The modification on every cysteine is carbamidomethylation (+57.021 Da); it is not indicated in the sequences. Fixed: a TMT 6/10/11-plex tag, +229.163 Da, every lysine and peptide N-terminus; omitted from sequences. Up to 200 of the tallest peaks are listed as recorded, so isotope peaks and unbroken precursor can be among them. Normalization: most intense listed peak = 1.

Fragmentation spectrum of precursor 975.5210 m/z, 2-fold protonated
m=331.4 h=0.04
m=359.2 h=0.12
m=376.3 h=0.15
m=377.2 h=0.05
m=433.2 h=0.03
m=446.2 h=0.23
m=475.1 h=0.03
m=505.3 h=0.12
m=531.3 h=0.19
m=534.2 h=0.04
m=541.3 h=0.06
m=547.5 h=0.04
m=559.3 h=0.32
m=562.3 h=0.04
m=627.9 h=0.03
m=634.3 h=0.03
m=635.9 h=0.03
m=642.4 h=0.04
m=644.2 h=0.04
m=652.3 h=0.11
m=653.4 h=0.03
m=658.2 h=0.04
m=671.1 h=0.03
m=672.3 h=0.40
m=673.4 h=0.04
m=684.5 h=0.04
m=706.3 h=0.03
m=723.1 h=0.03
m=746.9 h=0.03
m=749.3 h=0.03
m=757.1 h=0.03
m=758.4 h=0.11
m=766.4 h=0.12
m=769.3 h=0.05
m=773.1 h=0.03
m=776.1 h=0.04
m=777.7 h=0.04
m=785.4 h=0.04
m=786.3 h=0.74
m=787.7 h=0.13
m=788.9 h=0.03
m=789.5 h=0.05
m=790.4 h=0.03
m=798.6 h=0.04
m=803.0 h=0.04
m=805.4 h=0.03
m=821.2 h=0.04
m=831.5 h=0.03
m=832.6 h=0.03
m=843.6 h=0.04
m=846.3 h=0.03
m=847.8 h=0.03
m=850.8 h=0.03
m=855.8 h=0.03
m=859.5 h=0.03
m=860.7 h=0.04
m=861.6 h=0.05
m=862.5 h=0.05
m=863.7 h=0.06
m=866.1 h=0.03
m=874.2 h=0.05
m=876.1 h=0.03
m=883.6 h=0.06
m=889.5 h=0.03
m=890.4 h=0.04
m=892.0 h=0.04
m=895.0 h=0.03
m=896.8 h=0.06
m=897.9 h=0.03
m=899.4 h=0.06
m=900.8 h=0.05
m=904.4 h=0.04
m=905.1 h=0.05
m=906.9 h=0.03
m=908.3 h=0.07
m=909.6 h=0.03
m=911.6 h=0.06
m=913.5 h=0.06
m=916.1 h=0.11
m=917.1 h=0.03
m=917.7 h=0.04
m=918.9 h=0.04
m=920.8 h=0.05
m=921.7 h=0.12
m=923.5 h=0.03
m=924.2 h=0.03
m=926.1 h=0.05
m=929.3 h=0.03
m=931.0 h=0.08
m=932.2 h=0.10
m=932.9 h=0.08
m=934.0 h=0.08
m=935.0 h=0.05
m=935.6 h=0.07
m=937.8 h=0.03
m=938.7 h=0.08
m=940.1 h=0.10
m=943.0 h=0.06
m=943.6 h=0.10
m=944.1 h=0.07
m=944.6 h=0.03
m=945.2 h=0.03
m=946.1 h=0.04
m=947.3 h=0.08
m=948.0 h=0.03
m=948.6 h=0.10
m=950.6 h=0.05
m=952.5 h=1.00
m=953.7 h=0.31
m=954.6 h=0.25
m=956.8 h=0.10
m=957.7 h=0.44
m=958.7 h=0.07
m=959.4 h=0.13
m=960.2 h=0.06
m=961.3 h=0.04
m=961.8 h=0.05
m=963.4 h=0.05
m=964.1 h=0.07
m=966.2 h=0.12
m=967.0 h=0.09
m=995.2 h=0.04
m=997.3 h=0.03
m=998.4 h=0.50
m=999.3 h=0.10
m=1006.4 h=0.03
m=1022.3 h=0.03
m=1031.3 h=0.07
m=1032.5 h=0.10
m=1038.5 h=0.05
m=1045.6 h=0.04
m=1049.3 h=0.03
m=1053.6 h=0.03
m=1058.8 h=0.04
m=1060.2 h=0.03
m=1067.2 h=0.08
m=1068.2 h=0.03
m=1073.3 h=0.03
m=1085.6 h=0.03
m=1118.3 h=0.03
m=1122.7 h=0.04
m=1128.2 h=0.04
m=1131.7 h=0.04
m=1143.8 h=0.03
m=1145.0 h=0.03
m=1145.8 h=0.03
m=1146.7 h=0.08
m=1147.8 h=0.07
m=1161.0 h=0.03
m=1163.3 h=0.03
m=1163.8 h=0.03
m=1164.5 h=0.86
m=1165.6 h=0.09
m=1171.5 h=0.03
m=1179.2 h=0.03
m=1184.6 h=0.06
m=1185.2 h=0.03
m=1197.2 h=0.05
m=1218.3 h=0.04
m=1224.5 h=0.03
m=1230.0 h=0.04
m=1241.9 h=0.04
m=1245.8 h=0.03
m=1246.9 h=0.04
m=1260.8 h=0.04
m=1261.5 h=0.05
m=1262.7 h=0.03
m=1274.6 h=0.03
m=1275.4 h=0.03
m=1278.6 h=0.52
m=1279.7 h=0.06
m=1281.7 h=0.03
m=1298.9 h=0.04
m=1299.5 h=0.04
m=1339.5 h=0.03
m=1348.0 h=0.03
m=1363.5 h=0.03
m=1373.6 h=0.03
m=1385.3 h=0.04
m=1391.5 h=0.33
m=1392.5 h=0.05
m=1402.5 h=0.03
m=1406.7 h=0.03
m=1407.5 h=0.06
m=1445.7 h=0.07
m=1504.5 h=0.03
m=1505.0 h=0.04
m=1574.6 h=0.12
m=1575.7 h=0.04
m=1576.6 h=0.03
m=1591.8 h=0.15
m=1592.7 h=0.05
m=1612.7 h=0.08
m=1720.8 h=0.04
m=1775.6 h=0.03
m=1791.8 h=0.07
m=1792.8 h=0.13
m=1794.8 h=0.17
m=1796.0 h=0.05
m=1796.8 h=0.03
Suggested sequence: Q[+0.9840]SIINPDWNFEK, firm
Chemical formula: C84[13C]8H138N18[15N]2O26; Monoisotopic mass: 1949.0300 Da; Explained intensity: 46%; Bonds covered: 10 of 11; Protein: Vesicle-fusing ATPase (Nsf, P46460); Residues: 206-217; Species: Mus musculus; Neutral mass: 1949.027 Da; Order not shown by the fragments: P6-D7
Fragment matches: 359.2 -> b1; 376.3 -> y1; 377.2 -> y1 isotope; 446.2 -> b2; 505.3 -> y2; 531.3 -> a3; 541.3 -> b3-H2O; 559.3 -> b3; 652.3 -> y3; 653.4 -> y3 isotope; 672.3 -> b4; 673.4 -> b4 isotope; 758.4 -> a5; 766.4 -> y4; 786.3 -> b5; 952.5 -> y5; 953.7 -> y5 isotope; 998.4 -> b7; 999.3 -> b7 isotope; 1164.5 -> y7; 1165.6 -> y7 isotope; 1184.6 -> b8; 1261.5 -> y8-NH3; 1262.7 -> y8-NH3 isotope; 1278.6 -> y8; 1279.7 -> y8 isotope; 1373.6 -> y9-H2O; 1391.5 -> y9; 1392.5 -> y9 isotope; 1445.7 -> b10; 1574.6 -> b11; 1575.7 -> b11 isotope; 1591.8 -> y11; 1592.7 -> y11 isotope

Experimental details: The sample under study is from Mus musculus. Experimental condition: strain: C57BL/6J background; material: hippocampus; time: postnatal day 20; extract: total proteome (phospho-enrichment flow-through), high-pH reversed-phase fraction; tmt mix: 5 control and 5 Ndr1/2 double knockout hippocampi; fraction: high-pH fraction 4. Enzymatic digestion was performed using trypsin. Data were collected with CID fragmentation on Orbitrap Eclipse. The fragment scans are low resolution (about ±0.5 m/z).